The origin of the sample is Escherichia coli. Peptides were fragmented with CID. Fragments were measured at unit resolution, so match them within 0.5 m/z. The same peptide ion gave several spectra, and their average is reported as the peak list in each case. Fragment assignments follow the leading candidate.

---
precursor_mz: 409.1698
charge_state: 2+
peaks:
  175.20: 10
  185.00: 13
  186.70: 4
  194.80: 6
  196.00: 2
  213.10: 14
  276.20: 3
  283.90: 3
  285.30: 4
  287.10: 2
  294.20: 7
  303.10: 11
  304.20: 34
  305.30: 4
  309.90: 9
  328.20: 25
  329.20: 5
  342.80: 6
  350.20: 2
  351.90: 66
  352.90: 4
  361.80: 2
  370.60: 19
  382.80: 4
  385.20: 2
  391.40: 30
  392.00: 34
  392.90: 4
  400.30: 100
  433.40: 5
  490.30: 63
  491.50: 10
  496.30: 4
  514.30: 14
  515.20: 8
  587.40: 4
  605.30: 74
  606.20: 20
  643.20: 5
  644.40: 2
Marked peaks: prec-H2O 2+ 400.30, y5 605.30, y6 2+ 351.90, y4 490.30, y2 304.20, b3 328.20, y5 13C 606.20, b2 213.10, b5 514.30, y5 2+ 303.10, y1 175.20, y3 433.40, b6 643.20, y5-H2O 587.40, b5-H2O 496.30, b4 385.20
Match: DPDGEER [very strong]
Theoretical neutral mass: 816.3250 Da; Backbone bonds with an ion: 6 of 6; Protein match: NADH-quinone oxidoreductase subunit I (nuoI, P0AFD6); Location: 53-59; Protein's organism: Escherichia coli